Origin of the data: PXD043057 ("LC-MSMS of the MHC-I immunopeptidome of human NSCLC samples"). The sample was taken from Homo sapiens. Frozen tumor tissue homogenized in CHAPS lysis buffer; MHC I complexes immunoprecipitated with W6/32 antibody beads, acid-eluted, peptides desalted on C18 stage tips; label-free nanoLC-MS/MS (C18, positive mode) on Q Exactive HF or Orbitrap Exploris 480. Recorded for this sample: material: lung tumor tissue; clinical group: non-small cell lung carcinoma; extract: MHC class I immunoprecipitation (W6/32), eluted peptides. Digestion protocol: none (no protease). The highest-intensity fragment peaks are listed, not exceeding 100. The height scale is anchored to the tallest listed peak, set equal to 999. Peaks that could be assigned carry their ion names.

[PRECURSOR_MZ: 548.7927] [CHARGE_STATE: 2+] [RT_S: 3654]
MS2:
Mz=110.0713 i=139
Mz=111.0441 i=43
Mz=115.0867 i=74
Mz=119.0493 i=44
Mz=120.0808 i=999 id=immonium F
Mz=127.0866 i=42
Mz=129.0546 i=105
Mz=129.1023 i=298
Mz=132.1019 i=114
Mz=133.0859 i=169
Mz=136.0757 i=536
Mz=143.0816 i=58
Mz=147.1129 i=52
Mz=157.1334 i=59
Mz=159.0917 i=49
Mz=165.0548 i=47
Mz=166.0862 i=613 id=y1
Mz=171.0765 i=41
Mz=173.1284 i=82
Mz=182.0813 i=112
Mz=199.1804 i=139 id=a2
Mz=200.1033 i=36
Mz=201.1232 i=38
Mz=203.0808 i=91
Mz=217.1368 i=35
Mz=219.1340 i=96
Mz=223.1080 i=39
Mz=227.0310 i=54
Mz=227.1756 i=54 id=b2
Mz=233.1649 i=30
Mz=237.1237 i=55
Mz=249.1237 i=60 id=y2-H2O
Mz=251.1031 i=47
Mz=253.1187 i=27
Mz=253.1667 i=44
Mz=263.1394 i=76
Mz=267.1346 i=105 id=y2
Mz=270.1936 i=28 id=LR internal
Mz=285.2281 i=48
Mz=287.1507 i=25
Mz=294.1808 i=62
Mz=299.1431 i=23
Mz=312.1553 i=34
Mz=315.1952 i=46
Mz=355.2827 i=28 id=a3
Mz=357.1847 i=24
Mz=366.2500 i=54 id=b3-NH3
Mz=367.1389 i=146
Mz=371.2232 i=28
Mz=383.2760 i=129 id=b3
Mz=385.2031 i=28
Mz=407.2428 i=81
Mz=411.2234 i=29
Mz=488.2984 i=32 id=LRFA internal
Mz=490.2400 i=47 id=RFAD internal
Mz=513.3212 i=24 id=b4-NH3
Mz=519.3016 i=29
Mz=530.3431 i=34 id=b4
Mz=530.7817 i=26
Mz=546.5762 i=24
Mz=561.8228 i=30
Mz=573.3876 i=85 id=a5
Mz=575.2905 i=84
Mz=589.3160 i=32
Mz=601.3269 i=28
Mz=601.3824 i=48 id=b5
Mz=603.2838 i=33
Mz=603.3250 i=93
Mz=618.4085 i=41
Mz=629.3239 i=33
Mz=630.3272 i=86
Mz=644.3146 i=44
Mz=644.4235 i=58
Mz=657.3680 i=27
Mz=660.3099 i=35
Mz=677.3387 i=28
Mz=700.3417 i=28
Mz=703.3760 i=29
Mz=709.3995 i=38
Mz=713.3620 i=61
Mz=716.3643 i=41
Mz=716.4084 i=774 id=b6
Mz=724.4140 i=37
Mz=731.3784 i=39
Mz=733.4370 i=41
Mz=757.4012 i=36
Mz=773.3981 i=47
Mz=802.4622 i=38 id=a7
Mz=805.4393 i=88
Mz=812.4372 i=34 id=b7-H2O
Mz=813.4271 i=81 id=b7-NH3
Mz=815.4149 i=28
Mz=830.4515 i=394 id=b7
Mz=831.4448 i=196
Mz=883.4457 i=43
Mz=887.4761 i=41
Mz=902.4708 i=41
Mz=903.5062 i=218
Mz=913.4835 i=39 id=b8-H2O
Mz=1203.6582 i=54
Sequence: LLRFADNTF, very high, 99%
Mods: none
Elemental formula: C51H77N13O14
Matched intensity: 43%
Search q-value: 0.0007
Protein: Ras-related protein Rab-35 (RAB35, Q15286)
Organism: Homo sapiens
Residues whose order the peaks leave open: none